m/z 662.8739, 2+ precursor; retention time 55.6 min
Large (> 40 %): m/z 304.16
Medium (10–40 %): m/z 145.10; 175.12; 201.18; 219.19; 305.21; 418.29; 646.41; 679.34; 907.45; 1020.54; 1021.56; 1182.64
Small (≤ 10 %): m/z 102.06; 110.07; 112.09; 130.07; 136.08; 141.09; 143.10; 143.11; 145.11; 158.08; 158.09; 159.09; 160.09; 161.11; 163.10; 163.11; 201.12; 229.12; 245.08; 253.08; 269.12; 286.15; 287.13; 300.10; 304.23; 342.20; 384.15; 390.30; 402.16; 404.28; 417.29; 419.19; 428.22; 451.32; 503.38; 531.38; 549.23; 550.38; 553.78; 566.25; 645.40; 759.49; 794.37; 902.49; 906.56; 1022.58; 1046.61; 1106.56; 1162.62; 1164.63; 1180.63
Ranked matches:
#1 (itraq8)-ILDIFDER | almost certain
Modified residues: an iTRAQ 8-plex tag on the N-terminus | Molecular formula: C53[13C]7H97N14[15N]O18 | Mass error: -0.7 ppm | Intensity explained: 59% | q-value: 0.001 | Source protein: Cyclin Y (C7M84_017749, A0A423SJ80) | Location: 139-146 | Taxon: Penaeus vannamei | Stretches of unproven order: none
What each peak is: 175.12 y1+; 304.16 y2+; 419.19 y3+; 566.25 y4+; 679.34 y5+; 794.37 y6+; 907.45 y7+; 418.29 b1+; 531.38 b2+; 646.41 b3+; 759.49 b4+; 906.56 b5+; 158.09 y1-NH3+; 286.15 y2-H2O+; 287.13 y2-NH3+; 402.16 y3-NH3+; 549.23 y4-NH3+; 390.30 a1+; 503.38 a2+; 201.12 int. LD-CO; 229.12 int. LD; 245.08 int. DE; 342.20 int. LDI; 102.06 imm(E); 112.09 imm(R-NH3); 305.21 intact tag

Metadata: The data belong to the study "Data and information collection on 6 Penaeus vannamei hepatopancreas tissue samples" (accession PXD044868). Sample from Penaeus vannamei. The sample: material: hepatopancreas; treatment: white spot syndrome virus infection; time: 12 h post infection. The digestion used trypsin. Spectra were acquired on Q Exactive HF.